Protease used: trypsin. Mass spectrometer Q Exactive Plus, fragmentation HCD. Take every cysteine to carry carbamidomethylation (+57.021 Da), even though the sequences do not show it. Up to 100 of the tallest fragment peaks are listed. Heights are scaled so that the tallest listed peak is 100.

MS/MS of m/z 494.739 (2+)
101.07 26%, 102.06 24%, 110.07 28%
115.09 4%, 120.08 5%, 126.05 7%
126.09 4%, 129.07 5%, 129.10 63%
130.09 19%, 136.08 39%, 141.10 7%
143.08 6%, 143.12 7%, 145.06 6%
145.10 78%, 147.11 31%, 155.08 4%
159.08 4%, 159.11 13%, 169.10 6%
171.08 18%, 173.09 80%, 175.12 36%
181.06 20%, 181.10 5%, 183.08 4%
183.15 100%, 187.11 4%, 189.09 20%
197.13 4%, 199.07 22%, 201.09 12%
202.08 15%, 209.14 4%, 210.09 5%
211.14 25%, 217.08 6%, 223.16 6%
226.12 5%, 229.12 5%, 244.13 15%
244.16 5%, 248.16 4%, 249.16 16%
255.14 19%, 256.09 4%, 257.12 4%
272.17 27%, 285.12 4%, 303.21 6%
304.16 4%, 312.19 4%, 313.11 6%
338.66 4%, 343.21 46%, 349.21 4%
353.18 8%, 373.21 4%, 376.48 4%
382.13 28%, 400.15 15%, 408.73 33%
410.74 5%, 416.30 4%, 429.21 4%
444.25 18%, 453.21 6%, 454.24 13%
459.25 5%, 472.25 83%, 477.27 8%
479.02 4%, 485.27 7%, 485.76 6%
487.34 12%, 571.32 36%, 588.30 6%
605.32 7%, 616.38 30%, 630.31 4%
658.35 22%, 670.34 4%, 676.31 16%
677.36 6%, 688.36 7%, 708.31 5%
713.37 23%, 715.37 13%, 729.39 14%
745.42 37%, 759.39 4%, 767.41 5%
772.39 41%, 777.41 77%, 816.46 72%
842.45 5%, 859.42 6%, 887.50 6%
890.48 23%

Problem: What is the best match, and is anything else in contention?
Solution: ESGGSVEAPR (confident, 99%)

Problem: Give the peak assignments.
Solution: a1 at 102.06; y1 at 175.12; a2 at 189.09; b2-H2O at 199.07; internal-SGG at 202.08; b2 at 217.08; internal-GSV-H2O at 226.12; internal-GSV at 244.13; y2-NH3 at 255.14; b3-H2O at 256.09; y2 at 272.17; b4-H2O at 313.11; y3 at 343.21; b5-H2O at 400.15; y4-H2O at 454.24; y4 at 472.25; y5 at 571.32; y6 at 658.35; y7 at 715.37; y8 at 772.39